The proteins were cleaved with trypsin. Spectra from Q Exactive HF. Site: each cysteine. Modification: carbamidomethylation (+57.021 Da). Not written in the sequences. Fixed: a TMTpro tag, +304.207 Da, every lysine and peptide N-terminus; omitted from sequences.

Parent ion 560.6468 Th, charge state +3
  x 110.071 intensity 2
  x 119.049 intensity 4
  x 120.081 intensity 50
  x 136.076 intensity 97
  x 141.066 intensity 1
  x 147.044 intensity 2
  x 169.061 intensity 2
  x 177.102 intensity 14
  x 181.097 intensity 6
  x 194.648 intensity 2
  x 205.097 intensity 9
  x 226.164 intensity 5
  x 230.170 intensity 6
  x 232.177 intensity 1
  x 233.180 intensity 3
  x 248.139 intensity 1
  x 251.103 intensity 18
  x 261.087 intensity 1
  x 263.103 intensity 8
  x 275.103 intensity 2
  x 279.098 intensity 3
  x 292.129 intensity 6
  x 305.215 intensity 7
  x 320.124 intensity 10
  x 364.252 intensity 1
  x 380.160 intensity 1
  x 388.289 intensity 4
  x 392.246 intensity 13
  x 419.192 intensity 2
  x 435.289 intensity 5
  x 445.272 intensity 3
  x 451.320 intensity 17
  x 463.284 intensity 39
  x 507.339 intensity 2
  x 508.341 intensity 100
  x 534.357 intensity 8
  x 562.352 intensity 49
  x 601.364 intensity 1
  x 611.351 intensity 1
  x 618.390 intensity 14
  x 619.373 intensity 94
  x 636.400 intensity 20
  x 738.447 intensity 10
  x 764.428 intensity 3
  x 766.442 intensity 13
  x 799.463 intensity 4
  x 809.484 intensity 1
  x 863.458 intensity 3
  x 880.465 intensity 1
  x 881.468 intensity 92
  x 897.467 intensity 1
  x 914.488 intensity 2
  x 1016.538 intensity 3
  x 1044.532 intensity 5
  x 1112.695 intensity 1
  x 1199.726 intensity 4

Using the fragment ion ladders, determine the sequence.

The precursor m/z of 560.6468 at charge 3+ translates to a neutral mass of 1678.919 Da.

y ions: C-terminus first, starting mass water plus a proton (19.018):
y1 451.320: +432.302 = K(+304.21)
y2 508.341: +57.021 = G
y3 636.400: +128.059 = Q
y4 799.463: +163.063 = Y
y5 914.488: +115.025 = D
Gap from the last y ion to MH+: 765.44 = a gap that this step does not resolve

The b ions, taken from the N-terminus, build up from a proton (1.007):
b1 392.246: +391.239 = S with the terminal +304.21
b2 463.284: +71.038 = A
b3 562.352: +99.068 = V
b4 619.373: +57.021 = G
b5 766.442: +147.069 = F
b6 881.468: +115.026 = D
b7 1044.532: +163.064 = Y
Going from the last b ion to the whole peptide (MH+ minus water): 617.38 = a gap that this step does not resolve

Matched peptide: SAVGFDYQGK. Calculated mass: 1678.918 Da.

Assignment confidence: almost certain, 99%
Interpreted peaks: 451.320: y1+, 226.164: y1++, 508.341: y2+, 636.400: y3+, 799.463: y4+, 914.488: y5+, 392.246: b1+, 463.284: b2+, 562.352: b3+, 619.373: b4+, 766.442: b5+, 881.468: b6+, 1044.532: b7+, 618.390: y3-H2O+, 897.467: y5-NH3+, 445.272: b2-H2O+, 601.364: b4-H2O+, 863.458: b6-H2O+, 364.252: a1+, 435.289: a2+, 534.357: a3+, 738.447: a5+, 1016.538: a7+, 177.102: int GF-CO, 205.097: int GF, 251.103: int DY-CO, 263.103: int FD, 279.098: int DY, 292.129: int YQ, 320.124: int GFD, 419.192: int VGFD, 120.081: F immonium, 136.076: Y immonium, 305.215: whole tag